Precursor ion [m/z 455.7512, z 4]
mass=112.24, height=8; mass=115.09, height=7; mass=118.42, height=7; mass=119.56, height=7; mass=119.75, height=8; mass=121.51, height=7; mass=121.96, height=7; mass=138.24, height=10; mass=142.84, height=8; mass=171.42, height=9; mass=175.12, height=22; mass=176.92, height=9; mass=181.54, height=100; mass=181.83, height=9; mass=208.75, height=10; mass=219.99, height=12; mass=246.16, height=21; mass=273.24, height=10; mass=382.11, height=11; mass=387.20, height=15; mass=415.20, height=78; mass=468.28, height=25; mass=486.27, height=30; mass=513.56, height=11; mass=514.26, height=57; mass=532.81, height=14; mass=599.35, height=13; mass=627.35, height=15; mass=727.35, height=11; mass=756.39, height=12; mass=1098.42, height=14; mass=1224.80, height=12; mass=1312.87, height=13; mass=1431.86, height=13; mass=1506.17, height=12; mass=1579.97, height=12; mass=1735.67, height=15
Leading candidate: REEVLEEGAK[+304.2071]EAR
Confidence in the match: very strong, 99%
Modifications: a TMTpro tag on K10
Formula: C70[13C]7H131N21[15N]2O27
Monoisotopic mass: 1818.9760 Da
Precursor mass error: -0.2 ppm
Matched intensity: 46%
Organism: Mus musculus
Peak identities:
mass=112.24, height=8 (unassigned); mass=115.09, height=7 (unassigned); mass=118.42, height=7 (unassigned); mass=119.56, height=7 (unassigned); mass=119.75, height=8 (unassigned); mass=121.51, height=7 (unassigned); mass=121.96, height=7 (unassigned); mass=138.24, height=10 (unassigned); mass=142.84, height=8 (unassigned); mass=171.42, height=9 (unassigned); mass=175.12, height=22 (y(1)); mass=176.92, height=9 (unassigned); mass=181.54, height=100 (unassigned); mass=181.83, height=9 (unassigned); mass=208.75, height=10 (unassigned); mass=219.99, height=12 (unassigned); mass=246.16, height=21 (y(2)); mass=273.24, height=10 (unassigned); mass=382.11, height=11 (unassigned); mass=387.20, height=15 (a(3)); mass=415.20, height=78 (b(3)); mass=468.28, height=25 (y(6) 2+); mass=486.27, height=30 (a(4)); mass=513.56, height=11 (unassigned); mass=514.26, height=57 (b(4)); mass=532.81, height=14 (y(7) 2+); mass=599.35, height=13 (a(5)); mass=627.35, height=15 (b(5)); mass=727.35, height=11 (unassigned); mass=756.39, height=12 (b(6)); mass=1098.42, height=14 (unassigned); mass=1224.80, height=12 (unassigned); mass=1312.87, height=13 (unassigned); mass=1431.86, height=13 (unassigned); mass=1506.17, height=12 (unassigned); mass=1579.97, height=12 (unassigned); mass=1735.67, height=15 (unassigned)

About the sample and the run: The material is from Mus musculus. The study asks whether chronic fluoxetine treatment in young adulthood changes the synaptic proteome of the cerebral cortex in the Ts65Dn Down syndrome mouse model compared with euploid littermates. Male trisomic and euploid mice received fluoxetine or water from 28 to 88 days of age (4 per group), and synaptic fractions were compared by multiplexed quantitative proteomics. Digestion enzyme: trypsin. Instrument | Orbitrap Fusion.